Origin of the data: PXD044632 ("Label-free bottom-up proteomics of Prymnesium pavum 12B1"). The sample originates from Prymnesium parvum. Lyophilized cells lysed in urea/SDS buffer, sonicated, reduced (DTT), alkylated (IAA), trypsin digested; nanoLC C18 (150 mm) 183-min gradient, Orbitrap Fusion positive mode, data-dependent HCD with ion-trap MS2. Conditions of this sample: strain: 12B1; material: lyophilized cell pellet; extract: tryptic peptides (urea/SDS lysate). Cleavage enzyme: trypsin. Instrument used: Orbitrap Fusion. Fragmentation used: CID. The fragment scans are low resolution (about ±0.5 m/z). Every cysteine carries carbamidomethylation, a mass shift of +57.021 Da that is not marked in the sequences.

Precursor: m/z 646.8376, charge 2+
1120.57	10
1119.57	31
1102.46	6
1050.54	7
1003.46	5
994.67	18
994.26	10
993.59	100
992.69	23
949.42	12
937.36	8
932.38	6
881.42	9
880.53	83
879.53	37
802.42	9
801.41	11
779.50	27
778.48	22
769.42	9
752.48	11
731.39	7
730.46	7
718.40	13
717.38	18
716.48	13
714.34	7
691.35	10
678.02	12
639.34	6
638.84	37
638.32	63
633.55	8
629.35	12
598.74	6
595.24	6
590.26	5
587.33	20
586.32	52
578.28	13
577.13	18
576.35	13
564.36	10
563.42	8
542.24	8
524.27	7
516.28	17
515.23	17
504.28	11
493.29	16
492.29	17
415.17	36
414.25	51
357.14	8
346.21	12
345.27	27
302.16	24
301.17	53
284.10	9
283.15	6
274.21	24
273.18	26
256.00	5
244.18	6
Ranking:
1) NWLTSQAFAVR - 99%
Molecular formula: C59H89N17O16; Error: -5.2 ppm; Explained intensity: 34%; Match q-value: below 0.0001; Source protein: Calmodulin (AB1Y20_001329, A0AB34KD48); Protein's organism: Prymnesium parvum
Matched peaks: 274.21 is y2; 345.27 is y3; 492.29 is y4; 563.42 is y5; 691.35 is y6; 778.48 is y7; 879.53 is y8; 992.69 is y9; 301.17 is b2; 414.25 is b3; 515.23 is b4; 730.46 is b6; 801.41 is b7; 283.15 is b2-H2O; 284.10 is b2-NH3; 273.18 is a2; 638.32 is prec-H2O²⁺